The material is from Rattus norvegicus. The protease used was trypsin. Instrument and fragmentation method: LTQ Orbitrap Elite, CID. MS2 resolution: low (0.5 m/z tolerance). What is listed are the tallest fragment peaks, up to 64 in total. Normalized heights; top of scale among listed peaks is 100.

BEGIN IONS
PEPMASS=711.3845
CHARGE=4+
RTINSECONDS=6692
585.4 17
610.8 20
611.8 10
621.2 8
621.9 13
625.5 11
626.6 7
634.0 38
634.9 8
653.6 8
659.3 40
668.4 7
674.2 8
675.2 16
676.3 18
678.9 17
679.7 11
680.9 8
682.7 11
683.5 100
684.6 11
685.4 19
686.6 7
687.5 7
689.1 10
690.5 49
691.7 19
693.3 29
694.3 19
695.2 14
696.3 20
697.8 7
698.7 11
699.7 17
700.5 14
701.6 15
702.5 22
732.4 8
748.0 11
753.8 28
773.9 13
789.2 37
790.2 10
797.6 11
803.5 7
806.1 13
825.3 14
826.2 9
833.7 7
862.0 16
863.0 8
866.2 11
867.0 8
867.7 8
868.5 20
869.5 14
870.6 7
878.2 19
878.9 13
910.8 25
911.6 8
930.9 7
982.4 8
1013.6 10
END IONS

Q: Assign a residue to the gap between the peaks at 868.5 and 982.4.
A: The residue matching the gap of 113.9 is asparagine (N), residue mass 114.0.

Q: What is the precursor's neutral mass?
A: By the relation M = (m/z − 1.00728) × 4, M is 2841.509 Da.

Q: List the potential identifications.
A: IPGSAVLIFDVHVIDFHNPADPVEIK
Reliability: very high

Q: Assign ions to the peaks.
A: 585.4 -> y5; 634.0 -> y11^2; 659.3 -> b18^3; 675.2 -> b13^2; 748.0 -> y13^2; 789.2 -> b15^2; 797.6 -> y14^2; 866.2 -> y15^2; 868.5 -> y8; 869.5 -> y8 iso1; 982.4 -> y9; 1013.6 -> b10

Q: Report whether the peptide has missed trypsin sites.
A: None were missed.

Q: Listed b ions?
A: b10, b13, b15 and b18.

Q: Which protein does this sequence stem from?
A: peptidylprolyl isomerase (Fkbp10, Q5U2V1), residues 363 to 388.